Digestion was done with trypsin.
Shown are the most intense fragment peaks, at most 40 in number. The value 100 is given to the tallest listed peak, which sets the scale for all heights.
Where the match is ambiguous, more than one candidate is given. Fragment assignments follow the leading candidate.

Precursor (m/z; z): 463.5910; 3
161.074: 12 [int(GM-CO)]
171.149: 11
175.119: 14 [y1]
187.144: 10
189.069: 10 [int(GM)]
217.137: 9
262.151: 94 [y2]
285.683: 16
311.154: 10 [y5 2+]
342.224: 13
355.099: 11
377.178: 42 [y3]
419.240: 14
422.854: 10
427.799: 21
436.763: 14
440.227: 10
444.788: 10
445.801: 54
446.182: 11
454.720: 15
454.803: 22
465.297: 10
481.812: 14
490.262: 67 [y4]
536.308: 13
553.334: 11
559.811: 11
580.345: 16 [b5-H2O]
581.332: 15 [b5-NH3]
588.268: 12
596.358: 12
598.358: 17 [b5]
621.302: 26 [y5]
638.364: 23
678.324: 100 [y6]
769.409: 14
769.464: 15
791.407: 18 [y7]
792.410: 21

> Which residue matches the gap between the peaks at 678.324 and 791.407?
With a residue mass of 113.084, leucine or isoleucine (L/I) matches the gap of 113.083.

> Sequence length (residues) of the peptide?
Residue count: 12.

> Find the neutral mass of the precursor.
1387.751 Da; that is (m/z − 1.00728) times 3.

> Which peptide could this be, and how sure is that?
QKEVLLGMLDSR
Chance of being right: 0.99

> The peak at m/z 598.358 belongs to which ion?
The ion b5 gives the peak at m/z 598.358; it corresponds to the first 5 residues (QKEVL), charge 1+.

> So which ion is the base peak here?
Assignment for m/z 678.324: y6, i.e. the last 6 residues (GMLDSR), charge 1+.

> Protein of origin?
Myb family DNA-binding domain-containing protein (TGME49_321450, S8FBK3), residues 3020 to 3031.